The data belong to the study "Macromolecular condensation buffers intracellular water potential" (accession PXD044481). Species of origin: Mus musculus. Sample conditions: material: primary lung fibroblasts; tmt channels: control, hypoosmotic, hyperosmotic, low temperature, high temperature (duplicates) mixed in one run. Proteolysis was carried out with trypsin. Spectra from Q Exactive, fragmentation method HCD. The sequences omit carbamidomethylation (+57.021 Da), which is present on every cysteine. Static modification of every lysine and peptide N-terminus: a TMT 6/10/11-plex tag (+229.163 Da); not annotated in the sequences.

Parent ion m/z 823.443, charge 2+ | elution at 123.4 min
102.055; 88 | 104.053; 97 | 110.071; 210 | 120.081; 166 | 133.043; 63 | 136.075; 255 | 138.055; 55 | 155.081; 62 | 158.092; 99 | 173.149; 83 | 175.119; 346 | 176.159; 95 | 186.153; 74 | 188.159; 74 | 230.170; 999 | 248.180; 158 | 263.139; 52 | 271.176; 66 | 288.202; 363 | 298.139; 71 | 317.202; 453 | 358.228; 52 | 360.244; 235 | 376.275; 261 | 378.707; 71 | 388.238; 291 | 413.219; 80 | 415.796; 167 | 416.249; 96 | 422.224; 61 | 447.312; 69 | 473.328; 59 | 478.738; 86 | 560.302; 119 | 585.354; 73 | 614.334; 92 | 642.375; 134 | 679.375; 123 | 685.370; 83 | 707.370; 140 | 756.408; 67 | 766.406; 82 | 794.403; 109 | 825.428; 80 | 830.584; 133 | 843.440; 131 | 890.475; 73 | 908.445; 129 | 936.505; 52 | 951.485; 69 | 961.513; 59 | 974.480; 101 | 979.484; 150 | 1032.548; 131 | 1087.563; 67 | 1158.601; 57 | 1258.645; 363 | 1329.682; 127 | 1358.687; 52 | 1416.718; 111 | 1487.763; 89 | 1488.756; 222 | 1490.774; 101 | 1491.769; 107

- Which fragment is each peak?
  175.119 [y1 +R] | 288.202 [y2 +L] | 890.475 [y8] | 961.513 [y9 +A] | 1032.548 [y10 +A] | 1258.645 [y12 +PE] | 1329.682 [y13 +A] | 317.202 [b1 +S] | 388.238 [b2 +A] | 614.334 [b4 +PE] | 685.370 [b5 +A] | 756.408 [b6 +A] | 843.440 [b7 +S] | 974.480 [b8 +M] | 1087.563 [b9 +L] | 1158.601 [b10 +A] | 1358.687 [b12 +AE] | 158.092 [y1-NH3] | 271.176 [y2-NH3] | 825.428 [b7-H2O] | 360.244 [a2] | 298.139 [APE internal] | 102.055 [imm E] | 104.053 [imm M] | 230.170 [tag ion]

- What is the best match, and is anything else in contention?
  SAPEAASMLAAELR
Posterior probability: 0.99

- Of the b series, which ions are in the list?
  b1, b2, b4, b5, b6, b7, b8, b9, b10 and b12.

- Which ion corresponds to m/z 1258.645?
  That peak, m/z 1258.645, is y12: the last 12 residues (PEAASMLAAELR), charge 1+.